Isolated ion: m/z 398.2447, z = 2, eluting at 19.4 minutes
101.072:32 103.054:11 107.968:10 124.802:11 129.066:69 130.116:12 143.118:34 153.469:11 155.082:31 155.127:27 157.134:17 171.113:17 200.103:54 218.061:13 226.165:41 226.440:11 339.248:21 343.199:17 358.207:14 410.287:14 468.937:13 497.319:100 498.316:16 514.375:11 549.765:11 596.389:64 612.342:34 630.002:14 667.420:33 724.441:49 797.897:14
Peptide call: AGAVSALAK(+8)
Est. probability: 99%
Mods: a heavy SILAC label on K9
Chemical formula: C28[13C]6H62N8[15N]2O11
Calculated mass: 794.4742 Da
Intensity explained: 69%
Backbone bonds with an ion: 8 of 8
Protein: Coatomer subunit gamma-1 (COPG1, Q9Y678)
Residues: 489-497
Species: Homo sapiens
Measured neutral mass: 794.475 Da
Annotated peaks:
mz,ion
101.072,a2
129.066,b2
143.118,int. AV-CO
155.127,y1
171.113,int. AV
200.103,b3
226.165,y2
339.248,y3
343.199,int. SALA
410.287,y4
497.319,y5
596.389,y6
667.420,y7
724.441,y8

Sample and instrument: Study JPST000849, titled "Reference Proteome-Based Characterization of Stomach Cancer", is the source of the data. The sample was prepared from Homo sapiens. The sample: strain: SNU-5; material: cells; health: stomach cancer; fraction: fraction 7. Proteins were proteolysed with trypsin. Instrument used: Q Exactive. Fragmentation used: HCD.